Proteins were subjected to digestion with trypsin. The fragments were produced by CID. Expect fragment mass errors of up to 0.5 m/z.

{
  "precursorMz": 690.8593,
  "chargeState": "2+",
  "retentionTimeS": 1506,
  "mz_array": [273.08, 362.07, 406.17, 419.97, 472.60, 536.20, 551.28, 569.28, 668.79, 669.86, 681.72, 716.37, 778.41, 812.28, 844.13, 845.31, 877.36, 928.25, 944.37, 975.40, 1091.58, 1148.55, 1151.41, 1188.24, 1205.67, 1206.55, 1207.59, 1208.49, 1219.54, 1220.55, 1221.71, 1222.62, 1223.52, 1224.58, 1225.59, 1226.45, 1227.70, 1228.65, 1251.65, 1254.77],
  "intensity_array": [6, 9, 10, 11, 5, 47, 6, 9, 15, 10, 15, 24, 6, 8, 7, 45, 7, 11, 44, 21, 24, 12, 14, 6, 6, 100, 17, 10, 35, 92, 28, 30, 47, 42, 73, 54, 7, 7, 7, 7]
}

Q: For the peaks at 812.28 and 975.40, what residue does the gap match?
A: A residue mass of 163.06, that of tyrosine (Y), matches the observed gap of 163.12.

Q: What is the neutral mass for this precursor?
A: The expression (m/z − 1.00728) × 2 evaluates to 1379.704 Da.

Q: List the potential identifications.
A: {"[iTRAQ8plex]-TYFEVFDR": "99%"}

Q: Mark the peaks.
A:
| m/z | ion |
|---|---|
| 1206.55 | b_7 |
| 536.20 | y_4 |
| 845.31 | b_4 |
| 944.37 | b_5 |
| 716.37 | b_3 |
| 1091.58 | b_6 |
| 975.40 | y_7 |
| 1207.59 | b_7 13C |
| 681.72 | precursor-H2O++ |
| 406.17 | b_1 |
| 569.28 | b_2 |
| 812.28 | y_6 |
| 273.08 | y_2-NH3 |
| 551.28 | b_2-H2O |

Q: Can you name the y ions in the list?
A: y4, y6 and y7.